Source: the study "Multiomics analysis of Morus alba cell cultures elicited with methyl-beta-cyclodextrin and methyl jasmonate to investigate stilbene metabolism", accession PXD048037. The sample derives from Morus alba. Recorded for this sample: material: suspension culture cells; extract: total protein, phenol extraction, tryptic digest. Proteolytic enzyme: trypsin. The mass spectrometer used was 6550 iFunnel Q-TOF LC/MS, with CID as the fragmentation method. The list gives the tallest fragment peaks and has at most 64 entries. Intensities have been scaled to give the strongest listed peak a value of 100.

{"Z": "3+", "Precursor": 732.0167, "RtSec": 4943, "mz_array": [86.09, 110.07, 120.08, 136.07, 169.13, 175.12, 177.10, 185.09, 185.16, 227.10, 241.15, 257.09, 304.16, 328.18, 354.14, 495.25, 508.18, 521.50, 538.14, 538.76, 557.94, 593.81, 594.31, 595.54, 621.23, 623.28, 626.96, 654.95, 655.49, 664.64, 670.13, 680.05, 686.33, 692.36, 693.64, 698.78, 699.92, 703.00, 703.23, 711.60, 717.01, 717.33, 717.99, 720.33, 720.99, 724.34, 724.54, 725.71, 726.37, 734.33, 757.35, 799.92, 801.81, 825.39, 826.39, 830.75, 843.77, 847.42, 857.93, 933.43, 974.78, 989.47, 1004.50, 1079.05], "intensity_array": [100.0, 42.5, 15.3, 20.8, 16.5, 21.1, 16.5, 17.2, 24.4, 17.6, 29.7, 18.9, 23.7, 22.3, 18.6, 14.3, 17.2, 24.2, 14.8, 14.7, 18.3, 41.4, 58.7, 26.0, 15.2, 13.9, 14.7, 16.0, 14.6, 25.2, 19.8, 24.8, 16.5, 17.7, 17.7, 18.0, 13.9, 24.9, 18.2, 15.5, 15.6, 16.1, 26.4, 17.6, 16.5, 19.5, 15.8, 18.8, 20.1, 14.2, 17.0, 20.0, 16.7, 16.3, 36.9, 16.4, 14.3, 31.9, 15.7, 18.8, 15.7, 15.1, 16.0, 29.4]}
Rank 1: GFFEVTHDVSHLTCADFLR (prob. 0.50); else anything else (prob. 0.50)
Assignments: Imm-L/I 86.09 | Imm-H 110.07 | y1 175.12 | y6 724.34 | b8 933.43 | y13 2+ 757.35 | a2 177.10 | y7 825.39 | Imm-F 120.08